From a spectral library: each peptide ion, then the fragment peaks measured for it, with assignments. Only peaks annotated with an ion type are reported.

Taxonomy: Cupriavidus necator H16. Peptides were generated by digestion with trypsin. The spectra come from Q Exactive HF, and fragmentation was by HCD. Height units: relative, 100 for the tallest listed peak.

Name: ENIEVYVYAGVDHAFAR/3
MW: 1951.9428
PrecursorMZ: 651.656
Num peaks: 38
136.076 78 imm(Y)
175.119 20 y1
201.123 18 int. EV-CO
215.139 16 int. IE-CO
216.098 8 a2
226.082 48 b2-H2O
227.066 8 b2-NH3
229.118 22 int. EV
235.144 69 int. VY-CO
243.134 33 int. IE
244.093 75 b2
263.139 64 int. VY
339.166 41 b3-H2O
342.202 10 int. IEV
357.177 18 b3
362.207 9 int. VYV
374.170 10 int. EVY-H2O
392.181 18 int. EVY
393.225 12 y3
426.202 13 int. YVY
436.722 19 y8++
464.261 12 y4
468.209 27 b4-H2O
472.241 29 y9++
491.250 9 int. EVYV
553.773 65 y10++
601.320 43 y5
603.307 28 y11++
684.839 40 y12++
716.347 40 y6
734.373 13 y13++
798.892 10 y14++
815.415 12 y7
872.438 89 y8
943.473 81 y9
1106.538 100 y10
1205.605 23 y11
1368.671 10 y12
Match confidence: almost certain

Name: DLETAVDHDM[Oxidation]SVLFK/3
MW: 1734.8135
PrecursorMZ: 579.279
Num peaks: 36
120.081 10 imm(F)
129.102 9 y1-H2O
130.086 6 y1-NH3
145.097 2 int. TA-CO
147.113 12 y1
173.092 5 int. TA
201.124 100 a2
213.087 4 int. ET-H2O
215.139 5 int. LE-CO
229.118 23 b2
231.098 2 int. ET
243.134 3 int. LE
276.171 3 y2-H2O
284.124 3 int. ETA-H2O
294.181 18 y2
302.135 3 int. ETA
358.161 3 b3
407.266 5 y3
496.748 4 y8++
522.263 3 y9-CH4SO++
554.261 8 y9++
571.795 3 y10-CH4SO++
603.795 5 y10++
607.317 4 y11-CH4SO++
639.316 6 y11++
657.838 7 y12-CH4SO++
680.833 2 y12-H2O++
689.837 13 y12++
722.361 7 y13-CH4SO++
745.354 9 y13-H2O++
754.359 12 y13++
855.424 3 y7
928.488 2 y8-CH4SO
992.490 3 y8
1043.515 3 y9-CH4SO
1107.516 6 y9
Match confidence: almost certain

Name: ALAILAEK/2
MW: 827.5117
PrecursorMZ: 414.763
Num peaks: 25
84.045 3 imm(E-H2O)
84.081 4 imm(K-NH3)
86.097 87 imm(L/I)
102.055 2 imm(E)
129.102 9 y1-H2O
130.086 4 y1-NH3
147.113 10 y1
157.134 100 a2
173.092 6 int. AE-CO
183.077 4 int. AE-H2O
185.129 47 b2
199.181 3 int. IL-CO
201.087 5 int. AE
227.176 2 int. IL
256.166 8 b3
258.145 5 y2-H2O
276.156 9 y2
298.212 11 int. LAI
314.171 3 int. LAE
341.255 1 a4
347.193 14 y3
369.250 6 b4
460.277 16 y4
573.361 7 y5
644.398 19 y6
Match confidence: almost certain

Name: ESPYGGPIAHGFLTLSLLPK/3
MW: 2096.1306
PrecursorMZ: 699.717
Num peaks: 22
147.113 17 y1
189.087 13 a2
199.072 12 b2-H2O
212.103 9 int. GGP
217.082 7 b2
226.155 14 y2-H2O
244.166 100 y2
278.113 10 int. YGG
296.124 17 b3-H2O
357.249 10 y3
585.306 9 int. PYGGPI
613.369 11 y11++
623.326 8 int. PIAHGF
627.693 38 y18+++
771.498 10 y7
782.466 14 y15++
810.979 60 y16++
892.509 40 y17++
941.038 13 y18++
941.539 18 y18++ iso1
1088.673 22 y10
1225.730 13 y11
Match confidence: almost certain